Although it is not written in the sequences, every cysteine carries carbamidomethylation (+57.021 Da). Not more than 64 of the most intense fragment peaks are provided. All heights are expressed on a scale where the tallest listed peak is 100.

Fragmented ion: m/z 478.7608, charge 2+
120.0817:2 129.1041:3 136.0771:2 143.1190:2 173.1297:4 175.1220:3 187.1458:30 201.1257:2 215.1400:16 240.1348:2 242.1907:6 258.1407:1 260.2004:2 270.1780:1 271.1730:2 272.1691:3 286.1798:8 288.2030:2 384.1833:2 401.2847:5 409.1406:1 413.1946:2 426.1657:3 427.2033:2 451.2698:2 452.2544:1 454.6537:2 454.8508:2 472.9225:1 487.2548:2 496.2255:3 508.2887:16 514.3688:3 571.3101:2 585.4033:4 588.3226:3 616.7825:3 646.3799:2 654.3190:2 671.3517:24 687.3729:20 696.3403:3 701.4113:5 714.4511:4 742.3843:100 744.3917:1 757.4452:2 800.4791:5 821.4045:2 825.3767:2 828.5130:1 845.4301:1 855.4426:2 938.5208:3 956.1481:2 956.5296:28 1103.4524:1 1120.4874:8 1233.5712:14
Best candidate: TIAYGYIR
Reliability: fairly high
Next best: TLAYGYIR [very low]
The sequence fits with Ile and with Leu.
Mods: none
Calculated mass: 955.5127 Da
Matched intensity: 62%
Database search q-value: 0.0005
Identified fragments, assuming the first:
136.0771 immonium Y
175.1220 y1
187.1458 a2
215.1400 b2
271.1730 y2-17
286.1798 b3
288.2030 y2
451.2698 y3
508.2887 y4
654.3190 y5-17
671.3517 y5
742.3843 y6
855.4426 y7
956.5296 parent

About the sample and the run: Digestion protease: trypsin.